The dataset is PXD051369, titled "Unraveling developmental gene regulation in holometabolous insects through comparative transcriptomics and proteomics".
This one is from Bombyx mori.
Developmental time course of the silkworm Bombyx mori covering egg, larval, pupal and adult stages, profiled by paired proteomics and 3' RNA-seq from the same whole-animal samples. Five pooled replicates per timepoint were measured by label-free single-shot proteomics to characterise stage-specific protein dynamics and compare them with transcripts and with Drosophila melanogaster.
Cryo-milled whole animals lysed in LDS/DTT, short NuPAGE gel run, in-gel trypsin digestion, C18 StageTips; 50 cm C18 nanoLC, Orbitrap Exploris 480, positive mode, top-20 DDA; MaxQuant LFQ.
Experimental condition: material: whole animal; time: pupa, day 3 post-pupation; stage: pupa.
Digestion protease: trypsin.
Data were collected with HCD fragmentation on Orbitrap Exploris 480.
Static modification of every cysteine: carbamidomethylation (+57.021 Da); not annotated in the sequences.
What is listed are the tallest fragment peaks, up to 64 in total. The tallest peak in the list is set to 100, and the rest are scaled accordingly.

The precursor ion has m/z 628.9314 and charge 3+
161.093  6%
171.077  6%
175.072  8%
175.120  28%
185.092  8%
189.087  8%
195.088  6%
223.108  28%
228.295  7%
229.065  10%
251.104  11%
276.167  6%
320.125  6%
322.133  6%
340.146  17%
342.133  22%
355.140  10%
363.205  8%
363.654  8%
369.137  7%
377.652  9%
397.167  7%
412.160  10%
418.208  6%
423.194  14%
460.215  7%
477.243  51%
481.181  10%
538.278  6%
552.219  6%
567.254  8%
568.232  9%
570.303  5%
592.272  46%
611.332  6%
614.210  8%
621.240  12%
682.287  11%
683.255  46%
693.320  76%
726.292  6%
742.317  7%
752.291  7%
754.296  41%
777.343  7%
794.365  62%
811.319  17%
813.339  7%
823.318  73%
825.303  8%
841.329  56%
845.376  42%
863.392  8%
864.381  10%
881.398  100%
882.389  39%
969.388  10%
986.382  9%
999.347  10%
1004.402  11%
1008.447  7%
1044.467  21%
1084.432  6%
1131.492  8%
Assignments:
| m/z | ion |
|---|---|
| 175.120 | y1 +R |
| 276.167 | y2 +T |
| 363.205 | y3 +S |
| 477.243 | y4 +N |
| 592.272 | y5 +D |
| 693.320 | y6 +T |
| 794.365 | y7 +T |
| 881.398 | y8 +S |
| 1044.467 | y9 +Y |
| 1131.492 | y10 +S |
| 340.146 | b3 +AMH |
| 397.167 | b4 +G |
| 568.232 | b6 +GN |
| 683.255 | b7 +D |
| 342.133 | b7²⁺ |
| 754.296 | b8 +A |
| 377.652 | b8²⁺ |
| 841.329 | b9 +S |
| 1004.402 | b10 +Y |
| 460.215 | y4-NH3 |
| 777.343 | y7-NH3 |
| 863.392 | y8-H2O |
| 864.381 | y8-NH3 |
| 322.133 | b3-H2O |
| 369.137 | b8-NH3²⁺ |
| 823.318 | b9-H2O |
| 412.160 | b9-H2O²⁺ |
| 986.382 | b10-H2O |
| 813.339 | a9 |
| 161.093 | int. ST-CO |
| 171.077 | int. ST-H2O |
| 189.087 | int. ST |
| 195.088 | int. HG |
| 223.108 | int. SY-CO |
| 251.104 | int. SY |
Interpretation: AMHGGNDASYSTTDNSTR, 0.99
Chemical formula: C73H113N25O32S | Error: +1.0 ppm | Cleavages seen: 14 of 17 | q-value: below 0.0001 | Order not shown by the fragments: A1-H3, G5-N6